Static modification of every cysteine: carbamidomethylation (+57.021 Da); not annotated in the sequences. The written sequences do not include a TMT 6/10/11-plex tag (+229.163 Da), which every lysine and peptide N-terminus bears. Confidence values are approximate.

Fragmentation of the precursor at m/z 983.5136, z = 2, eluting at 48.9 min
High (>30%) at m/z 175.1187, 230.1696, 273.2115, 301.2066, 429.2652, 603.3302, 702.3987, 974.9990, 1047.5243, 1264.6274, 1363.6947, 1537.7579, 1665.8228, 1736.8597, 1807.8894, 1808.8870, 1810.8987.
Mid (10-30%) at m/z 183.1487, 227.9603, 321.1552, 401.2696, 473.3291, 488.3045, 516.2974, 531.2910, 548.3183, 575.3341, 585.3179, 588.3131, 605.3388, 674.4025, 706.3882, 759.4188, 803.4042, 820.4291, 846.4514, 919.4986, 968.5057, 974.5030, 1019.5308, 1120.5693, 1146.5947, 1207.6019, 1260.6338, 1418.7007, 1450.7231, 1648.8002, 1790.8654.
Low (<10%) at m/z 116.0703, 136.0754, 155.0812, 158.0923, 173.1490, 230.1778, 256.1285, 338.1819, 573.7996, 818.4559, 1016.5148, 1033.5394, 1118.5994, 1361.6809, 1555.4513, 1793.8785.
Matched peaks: 175.1187 y(1); 338.1819 y(2); 548.3183 y(4); 605.3388 y(5); 706.3882 y(6); 820.4291 y(7); 919.4986 y(8); 1033.5394 y(9); 1120.5693 y(10); 1207.6019 y(11); 1264.6274 y(12); 1363.6947 y(13); 1450.7231 y(14); 1537.7579 y(15); 1665.8228 y(16); 301.2066 b(1); 429.2652 b(2); 516.2974 b(3); 603.3302 b(4); 702.3987 b(5); 759.4188 b(6); 846.4514 b(7); 1047.5243 b(9); 1146.5947 b(10); 1260.6338 b(11); 1361.6809 b(12); 1418.7007 b(13); 158.0923 y(1)-NH3; 321.1552 y(2)-NH3; 531.2910 y(4)-NH3; 588.3131 y(5)-NH3; 803.4042 y(7)-NH3; 1016.5148 y(9)-NH3; 1648.8002 y(16)-NH3; 585.3179 b(4)-H2O; 273.2115 a(1); 401.2696 a(2); 488.3045 a(3); 575.3341 a(4); 674.4025 a(5); 818.4559 a(7); 1019.5308 a(9); 1118.5994 a(10); 974.5030 precursor-H2O++; 974.9990 precursor-NH3++; 155.0812 internal GP; 256.1285 internal TGP; 136.0754 Y immonium; 230.1696 whole tag
Hits:
#1 AQSSVGSSNVNTGPLYR (99%)
Mods: only the fixed ones | Molecular formula: C80[13C]4H137N24[15N]O29 | Monoisotopic mass: 1965.0119 Da | Intensity explained: 78% | Bonds covered: 15 of 16 | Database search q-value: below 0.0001 | Protein match: Eukaryotic translation initiation factor 4G1, isoform B (eIF4G1, A8DZ29) | Order taken from the database: P14-L15

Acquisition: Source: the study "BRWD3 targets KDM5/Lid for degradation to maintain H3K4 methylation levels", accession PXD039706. Source species: Drosophila melanogaster. Experimental condition: material: embryos; time: 18-24 h after egg laying; extract: anti-HA immunoprecipitation; mixed conditions: BRWD3-HA IP and Oregon-R control IP, 3 replicates each. The enzyme used for digestion was trypsin. Fragment spectra were generated by HCD and measured on Orbitrap Fusion.